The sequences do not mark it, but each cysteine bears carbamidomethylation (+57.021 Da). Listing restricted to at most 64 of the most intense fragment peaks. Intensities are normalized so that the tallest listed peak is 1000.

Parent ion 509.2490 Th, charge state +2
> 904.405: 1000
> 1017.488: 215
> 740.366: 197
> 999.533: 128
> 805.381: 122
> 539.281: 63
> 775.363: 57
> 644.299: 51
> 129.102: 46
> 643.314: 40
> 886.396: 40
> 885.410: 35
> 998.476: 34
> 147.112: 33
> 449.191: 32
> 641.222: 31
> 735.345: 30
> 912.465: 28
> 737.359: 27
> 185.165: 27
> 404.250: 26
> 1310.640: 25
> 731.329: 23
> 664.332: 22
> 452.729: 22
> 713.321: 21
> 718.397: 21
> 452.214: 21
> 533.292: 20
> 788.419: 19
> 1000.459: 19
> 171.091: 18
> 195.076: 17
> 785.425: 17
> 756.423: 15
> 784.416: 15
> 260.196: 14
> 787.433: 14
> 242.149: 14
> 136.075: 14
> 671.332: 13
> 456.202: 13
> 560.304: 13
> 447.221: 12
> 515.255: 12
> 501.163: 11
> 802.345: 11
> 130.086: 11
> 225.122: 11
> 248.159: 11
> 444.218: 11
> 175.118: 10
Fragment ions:
- y8, 904.405
- p, 1017.488
- y7-H2O, 775.363
- y1-H2O, 129.102
- y8-H2O, 886.396
- y1, 147.112
- y4, 404.250
- y6, 664.332
- y5, 533.292
- int(Q(-17.03)EME), 501.163
- y1-NH3, 130.086
- b2, 225.122
Candidates, best first:
  LQ(-17.03)EMESAVK, probability 0.75
  anything else, probability 0.25
Measured neutral mass: 1016.483 Da

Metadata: The biological source of the sample is Mus musculus. Digestion enzyme: trypsin. The data come from Orbitrap Fusion Lumos. Processing: isotope clusters collapsed and converted to charge 1; other peaks left as measured.